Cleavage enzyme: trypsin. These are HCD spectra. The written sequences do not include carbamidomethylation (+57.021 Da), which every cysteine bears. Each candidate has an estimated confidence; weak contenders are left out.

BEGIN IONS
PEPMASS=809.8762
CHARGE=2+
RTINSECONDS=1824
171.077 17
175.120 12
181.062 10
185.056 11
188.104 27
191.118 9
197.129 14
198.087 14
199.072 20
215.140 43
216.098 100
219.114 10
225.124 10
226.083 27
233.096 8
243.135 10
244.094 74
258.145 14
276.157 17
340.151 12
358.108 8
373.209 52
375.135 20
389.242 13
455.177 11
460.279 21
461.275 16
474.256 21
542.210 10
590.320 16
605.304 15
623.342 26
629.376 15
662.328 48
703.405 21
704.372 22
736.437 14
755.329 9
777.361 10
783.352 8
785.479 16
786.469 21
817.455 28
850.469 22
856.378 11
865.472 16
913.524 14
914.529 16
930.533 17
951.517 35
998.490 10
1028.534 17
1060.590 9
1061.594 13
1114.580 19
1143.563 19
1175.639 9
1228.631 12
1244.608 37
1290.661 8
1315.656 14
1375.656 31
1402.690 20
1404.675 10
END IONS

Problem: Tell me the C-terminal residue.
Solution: It is lysine (K).

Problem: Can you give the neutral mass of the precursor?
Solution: It comes to 1617.738 Da, via (m/z − 1.00728) × 2.

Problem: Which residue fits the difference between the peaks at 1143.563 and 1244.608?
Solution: The spacing comes out at 101.045. That corresponds to threonine (T), residue mass 101.048.

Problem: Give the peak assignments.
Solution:
m/z 276.16: y2
m/z 389.24: y3
m/z 460.28: y4
m/z 623.34: y5
m/z 865.47: y7
m/z 1028.53: y8
m/z 1143.56: y9
m/z 1244.61: y10
m/z 1375.66: y11
m/z 244.09: b2
m/z 375.14: b3
m/z 258.15: y2-H2O
m/z 226.08: b2-H2O
m/z 358.11: b3-NH3
m/z 216.10: a2

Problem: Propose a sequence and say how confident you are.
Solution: NEMTDYEIYAIEK
ID confidence: very likely
Not ruled out: nothing close
Probably mixed in: NTSSNYTFLENSLK/2 at m/z 809.40, with y4 461.28, y5 590.32, y6 703.41, y7 850.47, y8 951.52, y9 1114.58, y10 1228.63, y11 1315.66, y12 1402.69